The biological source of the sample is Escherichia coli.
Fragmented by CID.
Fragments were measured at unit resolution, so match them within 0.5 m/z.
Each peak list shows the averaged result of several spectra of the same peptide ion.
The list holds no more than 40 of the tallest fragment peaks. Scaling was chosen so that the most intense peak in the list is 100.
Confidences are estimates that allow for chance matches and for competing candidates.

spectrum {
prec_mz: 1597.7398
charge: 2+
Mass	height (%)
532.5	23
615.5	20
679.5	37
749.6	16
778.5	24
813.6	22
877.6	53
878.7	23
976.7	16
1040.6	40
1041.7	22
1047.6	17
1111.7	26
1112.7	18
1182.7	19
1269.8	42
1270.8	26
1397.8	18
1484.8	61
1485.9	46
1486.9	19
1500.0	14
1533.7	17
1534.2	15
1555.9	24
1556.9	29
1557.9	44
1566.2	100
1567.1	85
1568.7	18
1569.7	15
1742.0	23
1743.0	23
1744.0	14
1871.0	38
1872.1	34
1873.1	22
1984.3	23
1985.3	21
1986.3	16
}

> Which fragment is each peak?
ion	m/z
y4	532.5
y5 +M[Oxidation]	679.5
y6 +V	778.5
y7 +V	877.6
y8 +Y	1040.6
y9 +A	1111.7
y10 +A	1182.7
y11 +S	1269.8
y12 +Q	1397.8
y13 +S	1484.8
y14 +A	1555.9
y16 +DA	1742.0
y17 +E	1871.0
b14	1568.7
y19-H2O++	1047.6
y7 13C	878.7
y8 13C	1041.7
y9 13C	1112.7
y11 13C	1270.8
y13 13C	1485.9
b14 13C	1569.7
y16 13C	1743.0
y17 13C	1872.1

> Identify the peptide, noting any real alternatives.
M[Oxidation]M[Oxidation]LTDSVSSVQIEDAASQSAAYVVM[Oxidation]PM[Oxidation]RL
Confidence: near certain